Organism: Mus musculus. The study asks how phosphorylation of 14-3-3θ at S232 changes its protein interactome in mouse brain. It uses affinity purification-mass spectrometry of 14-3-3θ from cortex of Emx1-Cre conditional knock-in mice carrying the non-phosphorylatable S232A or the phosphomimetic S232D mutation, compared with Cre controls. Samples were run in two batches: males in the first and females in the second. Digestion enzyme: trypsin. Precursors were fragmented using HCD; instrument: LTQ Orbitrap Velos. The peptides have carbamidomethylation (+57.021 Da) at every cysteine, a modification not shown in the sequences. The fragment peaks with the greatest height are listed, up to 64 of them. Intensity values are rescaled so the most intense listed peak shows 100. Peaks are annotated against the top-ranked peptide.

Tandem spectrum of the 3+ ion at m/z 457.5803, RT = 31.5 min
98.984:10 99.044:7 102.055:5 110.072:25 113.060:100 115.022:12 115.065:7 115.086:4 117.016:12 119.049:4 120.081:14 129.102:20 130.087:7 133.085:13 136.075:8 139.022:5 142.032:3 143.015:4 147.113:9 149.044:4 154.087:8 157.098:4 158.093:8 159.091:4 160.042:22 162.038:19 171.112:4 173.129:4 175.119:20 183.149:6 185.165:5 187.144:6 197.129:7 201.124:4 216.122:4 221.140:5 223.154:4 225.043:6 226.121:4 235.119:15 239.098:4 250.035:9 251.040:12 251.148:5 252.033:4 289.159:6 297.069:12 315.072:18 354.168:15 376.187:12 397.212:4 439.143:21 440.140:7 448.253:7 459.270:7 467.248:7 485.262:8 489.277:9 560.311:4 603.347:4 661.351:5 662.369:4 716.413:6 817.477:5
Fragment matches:
immonium H: 110.072
y1+: 175.119
b2+: 235.119
b3-H2O+: 354.168
y4+: 376.187
y5+: 489.277
b4+: 485.262
y1-NH3+: 158.093
b4-H2O+: 467.248
y3+: 289.159
y7+: 661.351
y6+: 560.311
b7-H2O++: 397.212
Best hit: HPHLPQTALSGGR (99%)
Chemical formula: C59H95N21O17
Calculated mass: 1369.7215 Da
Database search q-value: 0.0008
Species: Mus musculus
Neutral mass: 1369.719 Da